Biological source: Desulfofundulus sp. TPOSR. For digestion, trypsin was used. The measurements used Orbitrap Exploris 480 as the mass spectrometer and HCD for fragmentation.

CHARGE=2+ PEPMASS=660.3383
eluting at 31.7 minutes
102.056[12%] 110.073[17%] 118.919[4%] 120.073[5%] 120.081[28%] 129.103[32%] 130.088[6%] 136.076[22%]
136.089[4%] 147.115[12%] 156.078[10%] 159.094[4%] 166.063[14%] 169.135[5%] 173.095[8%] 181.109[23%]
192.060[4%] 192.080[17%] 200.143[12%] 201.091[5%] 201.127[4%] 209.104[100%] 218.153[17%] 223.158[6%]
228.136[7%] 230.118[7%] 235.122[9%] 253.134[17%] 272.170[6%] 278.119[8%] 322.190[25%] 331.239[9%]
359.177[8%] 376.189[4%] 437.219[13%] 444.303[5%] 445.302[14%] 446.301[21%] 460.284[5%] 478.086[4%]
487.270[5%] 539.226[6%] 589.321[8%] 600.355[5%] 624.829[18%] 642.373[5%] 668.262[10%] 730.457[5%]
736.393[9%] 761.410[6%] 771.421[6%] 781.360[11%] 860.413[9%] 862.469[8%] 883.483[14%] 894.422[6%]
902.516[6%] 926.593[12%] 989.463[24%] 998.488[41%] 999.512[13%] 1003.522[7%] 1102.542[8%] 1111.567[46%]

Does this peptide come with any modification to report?
No modification to report.

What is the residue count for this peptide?
It contains 11 residues.

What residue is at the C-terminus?
Lysine [K].

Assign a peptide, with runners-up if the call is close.
1. AHIDFFEEIAK [99%]

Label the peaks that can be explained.
ion	m/z
immonium E	102.056
immonium H	110.073
immonium F	120.081
y1-H2O+	129.103
y1-NH3+	130.088
y1+	147.115
a2+	181.109
y2-H2O+	200.143
y2-NH3+	201.127
b2+	209.104
y2+	218.153
b3+	322.190
y3+	331.239
int IDF	376.189
b4+	437.219
y4+	460.284
y5+	589.321
y10++	624.829
y6+	736.393
b7+	860.413
b8+	989.463
y8+	998.488
b9+	1102.542
y9+	1111.567

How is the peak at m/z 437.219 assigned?
Assignment for m/z 437.219: b4+, i.e. the first 4 residues (AHID), charge 1+.

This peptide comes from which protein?
Methylmalonyl-CoA mutase (GFC01_06205, A0A6N7IQJ7, Desulfofundulus thermobenzoicus), residues 276 to 286; the same sequence is also encoded elsewhere (other genes: 1).

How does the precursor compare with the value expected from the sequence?
The error is +4.8 ppm relative to the theoretical m/z of 660.3352.